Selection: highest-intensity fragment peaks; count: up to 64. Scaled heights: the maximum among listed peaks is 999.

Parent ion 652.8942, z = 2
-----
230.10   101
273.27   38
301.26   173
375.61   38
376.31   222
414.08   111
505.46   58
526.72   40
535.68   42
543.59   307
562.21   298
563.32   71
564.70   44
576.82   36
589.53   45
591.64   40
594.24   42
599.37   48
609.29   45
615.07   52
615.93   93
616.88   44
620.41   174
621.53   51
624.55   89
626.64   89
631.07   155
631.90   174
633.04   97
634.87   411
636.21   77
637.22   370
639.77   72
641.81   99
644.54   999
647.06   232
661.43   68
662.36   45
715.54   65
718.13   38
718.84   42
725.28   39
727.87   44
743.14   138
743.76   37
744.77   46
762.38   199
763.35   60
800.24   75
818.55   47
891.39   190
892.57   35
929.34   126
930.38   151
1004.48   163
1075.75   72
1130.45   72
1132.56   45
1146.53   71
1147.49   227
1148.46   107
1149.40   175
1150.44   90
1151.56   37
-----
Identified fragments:
- a1, 273.27
- b1, 301.26
- y1, 376.31
- b2, 414.08
- b3, 543.59
- y3, 562.21
- y3 13C, 563.32
- y4, 661.43
- b5-18, 725.28
- b5, 743.14
- y5, 762.38
- y5 13C, 763.35
- b6, 800.24
- y6, 891.39
- y6 13C, 892.57
- b7, 929.34
- y7, 1004.48
ID: (tmt)-ALETVGEK(tmt)
Conf.: 0.99
Precursor error: -1.1 ppm
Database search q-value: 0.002
Precursor neutral mass: 1303.774 Da
Residues the ladder does not order: none

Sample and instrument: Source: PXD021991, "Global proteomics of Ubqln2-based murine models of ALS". The study covers Homo sapiens and Mus musculus. Recorded for this sample: material: hippocampus; tmt channels: Ubqln2 knockout and wild type littermates mixed; method: TMT10-plex SPS-MS3, Orbitrap Fusion; fraction: 3. The peptides result from digestion with trypsin. Spectra were acquired by CID fragmentation. MS2 resolution: low (0.5 m/z tolerance).